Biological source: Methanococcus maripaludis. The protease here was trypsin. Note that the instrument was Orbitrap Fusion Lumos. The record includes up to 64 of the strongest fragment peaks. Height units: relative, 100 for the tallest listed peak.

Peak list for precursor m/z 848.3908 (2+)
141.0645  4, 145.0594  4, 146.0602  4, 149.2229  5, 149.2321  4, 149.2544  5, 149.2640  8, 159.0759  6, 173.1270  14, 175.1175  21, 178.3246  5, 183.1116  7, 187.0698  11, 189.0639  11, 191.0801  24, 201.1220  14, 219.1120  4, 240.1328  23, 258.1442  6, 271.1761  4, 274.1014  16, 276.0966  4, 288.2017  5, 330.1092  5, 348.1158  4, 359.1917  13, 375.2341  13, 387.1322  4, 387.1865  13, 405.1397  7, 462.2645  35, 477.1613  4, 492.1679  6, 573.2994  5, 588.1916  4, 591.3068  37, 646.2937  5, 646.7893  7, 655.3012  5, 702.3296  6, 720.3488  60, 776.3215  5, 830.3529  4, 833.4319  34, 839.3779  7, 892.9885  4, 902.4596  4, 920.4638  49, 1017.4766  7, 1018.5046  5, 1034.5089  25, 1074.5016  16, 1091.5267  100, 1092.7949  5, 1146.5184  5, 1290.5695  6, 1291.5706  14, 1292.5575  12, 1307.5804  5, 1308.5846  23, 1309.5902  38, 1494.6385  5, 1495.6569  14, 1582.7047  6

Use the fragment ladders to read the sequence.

The 2+ precursor at m/z 848.3908 corresponds to a neutral mass of 1694.767 Da.

y ions: C-terminus first, starting mass water plus a proton (19.018):
y1 175.1175: +156.0997 = R
y2 288.2017: +113.0842 = L/I
y3 375.2341: +87.0324 = S
y4 462.2645: +87.0304 = S
y5 591.3068: +129.0423 = E
y6 720.3488: +129.0420 = E
y7 833.4319: +113.0831 = L/I
y8 920.4638: +87.0319 = S
y9 1034.5089: +114.0451 = N
y10 1091.5267: +57.0178 = G
y(n) 1309.5902: +218.0635 = a gap that may be A + M(+15.99), or M + S (this step gives no order)
y(n) 1495.6569: +186.0667 = a gap that may be W, or A + D, or E + G (this step gives no order)
y(n) 1582.7047: +87.0478 = S
Last y ion to whole peptide (MH+): 113.07 = L/I

b series | from N-terminus | start H+ (1.007):
b2 201.1220: +200.1147 = a gap that may be L/I + S, or T + V (this step gives no order)
b3 258.1442: +57.0222 = G
b4 387.1865: +129.0423 = E
b(n) 776.3215: +389.1350 = an open gap

Combined: LSGE(218.0635 Da)GNSLEESSLR. These steps give only the mass of each gap. Mass does not tell L from I, so L stands for either.

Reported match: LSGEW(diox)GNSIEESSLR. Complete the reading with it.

218.0635: W(diox), 218.069 by calculation
Peptide mass: 1694.775 Da (calculated).

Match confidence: high
Peak annotations:
ion	m/z
SG internal	145.06
GE-CO internal	159.08
a2+	173.13
y1+	175.12
b2-H2O+	183.11
GE internal	187.07
b2+	201.12
b3-H2O+	240.13
b3+	258.14
y2-NH3+	271.18
SGE internal	274.10
W(diox)G internal	276.10
y2+	288.20
EW(diox)-H2O internal	330.11
EW(diox) internal	348.12
a4+	359.19
y3+	375.23
b4+	387.19
GEW(diox) internal	405.14
y4+	462.26
SGEW(diox) internal	492.17
y5-H2O+	573.30
y5+	591.31
y11-H2O++	646.29
y11-NH3++	646.79
y11++	655.30
y6+	720.35
b7+	776.32
y7+	833.43
precursor-H2O++	839.38
y8-H2O+	902.46
y8+	920.46
y9-NH3+	1017.48
y9+	1034.51
y10-NH3+	1074.50
y10+	1091.53
y11-NH3+	1292.56
y11+	1309.59
y13+	1495.66
y14+	1582.70